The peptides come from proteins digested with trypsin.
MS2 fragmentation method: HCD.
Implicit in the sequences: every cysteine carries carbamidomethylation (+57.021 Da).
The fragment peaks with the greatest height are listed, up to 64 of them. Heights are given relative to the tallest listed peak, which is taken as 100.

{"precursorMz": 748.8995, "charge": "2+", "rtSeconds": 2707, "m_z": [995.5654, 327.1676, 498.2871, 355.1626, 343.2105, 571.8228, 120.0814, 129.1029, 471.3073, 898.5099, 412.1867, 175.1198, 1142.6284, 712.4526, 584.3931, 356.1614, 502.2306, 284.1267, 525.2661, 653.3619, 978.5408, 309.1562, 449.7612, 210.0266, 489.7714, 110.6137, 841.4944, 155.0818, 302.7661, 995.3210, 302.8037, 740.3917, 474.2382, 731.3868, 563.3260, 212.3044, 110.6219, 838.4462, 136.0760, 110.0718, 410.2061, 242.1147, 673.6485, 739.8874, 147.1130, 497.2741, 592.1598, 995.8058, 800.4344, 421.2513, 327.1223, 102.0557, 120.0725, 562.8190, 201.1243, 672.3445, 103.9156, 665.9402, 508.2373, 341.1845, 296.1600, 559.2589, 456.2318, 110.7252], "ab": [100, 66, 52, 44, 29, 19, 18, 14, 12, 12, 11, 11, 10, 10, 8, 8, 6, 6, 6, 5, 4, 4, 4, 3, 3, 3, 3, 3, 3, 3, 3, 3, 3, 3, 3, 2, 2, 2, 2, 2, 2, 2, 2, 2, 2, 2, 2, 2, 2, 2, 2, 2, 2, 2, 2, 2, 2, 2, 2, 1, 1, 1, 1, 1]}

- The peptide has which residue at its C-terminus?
  The residue is arginine (R).

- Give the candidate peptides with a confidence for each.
  [-17.0265]-QSGVFPGEQIKPAR
Confidence: 99%

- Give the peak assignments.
  - imm(E), 102.0557
- imm(F), 120.0814
- PG internal, 155.0818
- y1, 175.1198
- PGE internal, 284.1267
- a4, 327.1676
- y3, 343.2105
- b4, 355.1626
- PGEQ internal, 412.1867
- y7^2, 421.2513
- y8^2, 449.7612
- y4, 471.3073
- a5, 474.2382
- y9-NH3^2, 489.7714
- y9^2, 498.2871
- b5, 502.2306
- PGEQI internal, 525.2661
- y10-H2O^2, 562.8190
- y10^2, 571.8228
- y5, 584.3931
- PGEQIK internal, 653.3619
- y6, 712.4526
- precursor-H2O^2, 739.8874
- precursor-NH3^2, 740.3917
- y7, 841.4944
- y8, 898.5099
- y9-NH3, 978.5408
- y9, 995.5654
- y10, 1142.6284

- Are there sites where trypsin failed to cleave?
  It has none.

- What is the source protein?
  1-acylglycerol-3-phosphate O-acyltransferase 3 (Predicted), isoform CRA_b (Agpat3, A6JK33, Rattus norvegicus), residues 290 to 303.

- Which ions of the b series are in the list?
  b4 and b5.

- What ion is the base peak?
  The signal at m/z 995.5654 corresponds to y9, namely the last 9 residues (PGEQIKPAR), charge 1+.